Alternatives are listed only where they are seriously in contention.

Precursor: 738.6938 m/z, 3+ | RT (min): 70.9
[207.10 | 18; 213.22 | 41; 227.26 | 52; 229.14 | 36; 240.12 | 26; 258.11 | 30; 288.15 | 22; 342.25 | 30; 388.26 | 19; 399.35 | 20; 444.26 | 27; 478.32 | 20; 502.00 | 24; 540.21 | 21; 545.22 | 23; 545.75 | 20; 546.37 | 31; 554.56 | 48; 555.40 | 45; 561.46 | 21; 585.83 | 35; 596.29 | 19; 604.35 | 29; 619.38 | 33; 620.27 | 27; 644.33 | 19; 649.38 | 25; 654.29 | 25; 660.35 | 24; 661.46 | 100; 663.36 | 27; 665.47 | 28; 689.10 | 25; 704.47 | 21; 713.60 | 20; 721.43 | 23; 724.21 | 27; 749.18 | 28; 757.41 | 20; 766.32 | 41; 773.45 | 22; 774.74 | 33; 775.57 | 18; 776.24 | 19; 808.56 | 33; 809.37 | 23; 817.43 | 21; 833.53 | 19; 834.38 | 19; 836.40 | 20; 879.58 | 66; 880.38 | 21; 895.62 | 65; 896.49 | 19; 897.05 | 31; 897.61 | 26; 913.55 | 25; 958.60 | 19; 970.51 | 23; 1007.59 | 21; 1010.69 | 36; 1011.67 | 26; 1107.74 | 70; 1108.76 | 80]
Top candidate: VTGMETFLIDPDSFGSELQK [0.99]
Mods: none; Molecular formula: C98H152N22O34S; Monoisotopic mass: 2213.0562 Da; Precursor mass error: +1.5 ppm; Neutral mass: 2213.060 Da; Residues whose order the peaks leave open: V1-T2, G3-M4, E5-T6, I9-P11, S16-E17, L18-K20
What each peak is:
* 388.26 = y3
* 554.56 = y10^2+ or b10^2+
* 604.35 = y5
* 619.38 = b6
* 660.35 = b12^2+
* 661.46 = y6
* 766.32 = b7
* 808.56 = y7
* 879.58 = b8
* 895.62 = y8
* 896.49 = y8 M+1
* 913.55 = y16^2+
* 1007.59 = y18^2+
* 1010.69 = y9
* 1011.67 = y9 M+1
* 1107.74 = y10 or b10

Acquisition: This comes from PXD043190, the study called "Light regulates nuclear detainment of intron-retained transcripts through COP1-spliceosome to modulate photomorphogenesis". Species of origin: Arabidopsis thaliana. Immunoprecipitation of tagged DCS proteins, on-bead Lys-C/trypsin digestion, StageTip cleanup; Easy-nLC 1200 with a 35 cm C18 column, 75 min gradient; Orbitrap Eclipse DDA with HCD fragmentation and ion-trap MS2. Experimental condition: genotype: DCS4 overexpression (Flag tag); treatment: immunoprecipitation bait DCS4 (Flag tag). The peptides come from proteins digested with trypsin. Fragmentation | HCD. MS2 resolution: low (0.5 m/z tolerance).